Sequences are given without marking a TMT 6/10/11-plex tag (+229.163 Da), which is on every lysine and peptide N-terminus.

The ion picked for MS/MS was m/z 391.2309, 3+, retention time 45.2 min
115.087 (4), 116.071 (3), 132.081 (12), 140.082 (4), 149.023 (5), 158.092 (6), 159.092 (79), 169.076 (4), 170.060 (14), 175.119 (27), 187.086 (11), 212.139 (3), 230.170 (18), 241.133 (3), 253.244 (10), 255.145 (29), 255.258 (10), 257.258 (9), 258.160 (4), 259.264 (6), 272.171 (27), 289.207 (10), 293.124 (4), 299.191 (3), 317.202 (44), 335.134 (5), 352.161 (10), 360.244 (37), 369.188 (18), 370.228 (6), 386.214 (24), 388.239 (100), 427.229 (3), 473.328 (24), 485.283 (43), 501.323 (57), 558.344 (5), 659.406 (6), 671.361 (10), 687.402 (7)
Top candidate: SALWVNPR (prob. 0.99)
Elemental formula: C51[13C]4H87N14[15N]O13; Intensity explained: 81%; Backbone bonds with an ion: 7 of 7; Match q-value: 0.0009; Protein match: Oil body-associated protein 2A (KIW84_015179, A0A9D5BQ22); Organism: Pisum sativum; Precursor neutral mass: 1170.671 Da
Fragment assignments:
158.092 y1-NH3
159.092 imm(W)
175.119 y1
230.170 whole tag
255.145 y2-NH3
272.171 y2
289.207 a1
317.202 b1
360.244 a2
369.188 y3-NH3
370.228 b2-H2O
386.214 y3
388.239 b2
473.328 a3
485.283 y4
501.323 b3
659.406 a4
671.361 y5
687.402 b4

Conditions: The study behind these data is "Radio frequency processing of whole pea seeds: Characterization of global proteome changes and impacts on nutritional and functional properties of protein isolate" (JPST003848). Sample from Lathyrus oleraceus subsp. oleraceus. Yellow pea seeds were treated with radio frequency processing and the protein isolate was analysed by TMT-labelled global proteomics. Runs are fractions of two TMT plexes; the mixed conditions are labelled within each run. Recorded for this sample: material: seed protein isolate. The protease here was trypsin. Instrument = Q Exactive.